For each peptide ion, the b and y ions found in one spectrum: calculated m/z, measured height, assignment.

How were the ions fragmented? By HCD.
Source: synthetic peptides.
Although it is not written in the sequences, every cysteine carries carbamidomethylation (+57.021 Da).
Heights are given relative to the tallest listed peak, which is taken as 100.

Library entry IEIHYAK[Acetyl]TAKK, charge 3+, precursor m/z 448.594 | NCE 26
147.113;8% y1
243.134;21% b2
275.208;3% y2
344.721;1% y6^2
346.245;3% y3
426.253;6% y7^2
447.293;9% y4
493.277;4% b4
494.782;52% y8^2
551.324;77% y9^2
615.846;100% y10^2
617.398;6% y5
656.340;2% b5
688.435;13% y6
727.377;2% b6
851.499;28% y7
988.557;4% y8

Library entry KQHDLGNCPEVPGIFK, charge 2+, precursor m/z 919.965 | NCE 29
147.113;10% y1
294.181;32% y2
394.220;7% b3
464.287;8% y4
509.247;12% b4
561.340;100% y5
590.264;7% b10^2
622.331;7% b5
639.798;8% b11^2
660.408;10% y6
716.836;10% b13^2
773.378;8% b14^2
791.888;29% y14^2
793.395;8% b7
846.912;10% b15^2
855.917;8% y15^2
886.503;19% y8
953.426;10% b8
1046.534;7% y9
1179.521;10% b10
1217.598;12% y11
1278.590;46% b11
1330.682;8% y12
1445.709;8% y13
1545.748;8% b14
1582.768;5% y14

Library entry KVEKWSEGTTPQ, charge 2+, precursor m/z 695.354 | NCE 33
147.076;10% y1
228.171;1% b2
244.129;100% y2
345.177;8% y3
357.213;3% b3
485.308;4% b4
573.793;1% b10^2
622.320;2% b11^2
671.388;3% b5
758.420;2% b6
887.462;3% b7
944.484;2% b8
1045.531;4% b9
1146.579;19% b10

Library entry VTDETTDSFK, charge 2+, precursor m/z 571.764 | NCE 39
147.113;52% y1
201.123;44% b2
294.181;54% y2
316.150;7% b3
381.213;100% y3
496.240;50% y4
597.288;52% y5
698.336;58% y6
827.378;37% y7
942.405;64% y8
1043.453;35% y9

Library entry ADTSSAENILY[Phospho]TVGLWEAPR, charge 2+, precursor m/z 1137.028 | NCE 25
175.119;6% y1
272.172;45% y2
343.209;45% y3
472.251;33% y4
533.220;5% b6
658.331;100% y5
662.263;12% b7
771.415;23% y6
776.306;16% b8
828.436;98% y7
889.390;41% b9
927.505;28% y8
1002.474;16% b10
1028.552;71% y9
1245.504;14% b11
1271.582;60% y10
1346.551;4% b12
1384.666;84% y11
1497.750;18% y12
1611.793;18% y13
1740.836;4% y14